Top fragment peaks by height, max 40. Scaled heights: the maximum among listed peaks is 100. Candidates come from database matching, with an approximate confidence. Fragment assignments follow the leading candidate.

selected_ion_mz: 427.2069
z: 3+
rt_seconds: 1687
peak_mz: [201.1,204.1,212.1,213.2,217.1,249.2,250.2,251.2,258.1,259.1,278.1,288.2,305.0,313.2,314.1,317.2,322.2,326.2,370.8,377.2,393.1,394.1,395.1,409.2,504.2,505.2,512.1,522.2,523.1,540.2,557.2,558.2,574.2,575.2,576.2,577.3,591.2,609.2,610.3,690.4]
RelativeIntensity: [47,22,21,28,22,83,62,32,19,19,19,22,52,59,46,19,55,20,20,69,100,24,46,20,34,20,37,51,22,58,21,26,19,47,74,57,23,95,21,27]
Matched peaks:
- y2 +FR, 322.2
- y3 +A, 393.1
- y4 +E, 522.2
- y5 +S, 609.2
- y5++, 305.0
- y8++ +HYI, 512.1
- y9++ +Q, 576.2
- b2 +EQ, 258.1
- b3 +H, 395.1
- b4 +Y, 558.2
- b6-H2O++, 370.8
- y3 13C, 394.1
- y4 13C, 523.1
- y5 13C, 610.3
Putative peptide: EQHYISEAFR
Reliability: confident, 99%
Not ruled out: none
Molecular formula: C57H82N16O18; Calculated mass: 1278.5993 Da; Mass error: -0.3 ppm; Backbone bonds with an ion: 8 of 9; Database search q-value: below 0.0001; Organism: Bacillus subtilis; Neutral mass: 1278.599 Da; Stretches of unproven order: F9-R10

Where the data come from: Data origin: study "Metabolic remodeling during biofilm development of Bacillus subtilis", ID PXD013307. The biological material was derived from Bacillus subtilis subsp. subtilis NCIB 3610 = ATCC 6051 = DSM 10. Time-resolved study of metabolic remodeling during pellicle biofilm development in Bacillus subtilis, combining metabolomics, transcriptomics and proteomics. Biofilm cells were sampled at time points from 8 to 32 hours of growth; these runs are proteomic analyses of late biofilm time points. Proteins were digested with trypsin. Fragmentation method: HCD. Fragment masses are of low resolution, good to about 0.5 m/z.